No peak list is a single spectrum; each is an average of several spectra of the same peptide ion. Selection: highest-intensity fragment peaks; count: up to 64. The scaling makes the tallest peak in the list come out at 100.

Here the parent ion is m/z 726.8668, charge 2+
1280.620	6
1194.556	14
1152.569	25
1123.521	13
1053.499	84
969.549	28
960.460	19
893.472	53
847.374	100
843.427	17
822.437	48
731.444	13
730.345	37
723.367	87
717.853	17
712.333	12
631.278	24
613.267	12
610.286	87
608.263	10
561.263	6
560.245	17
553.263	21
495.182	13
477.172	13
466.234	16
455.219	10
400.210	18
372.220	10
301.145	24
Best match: ATGAVC(cam)AVIGSFSGR
Estimated confidence: confident, 99%
Chemical formula: C61H101N19O20S
Monoisotopic mass: 1451.7191 Da
Share of listed intensity explained: 72%
Peak identities:
301.15	b4
372.22	a5
400.21	b5
466.23	y4
553.26	y5
560.25	b6
610.29	y6
613.27	b7-H2O
631.28	b7
712.33	b8-H2O
717.85	parent-H2O++
723.37	y7
730.35	b8
822.44	y8
843.43	b9
893.47	y9
1053.50	y10
1152.57	y11
1280.62	y13

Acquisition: The sample was obtained from Zea mays. Fragmentation technique: CID.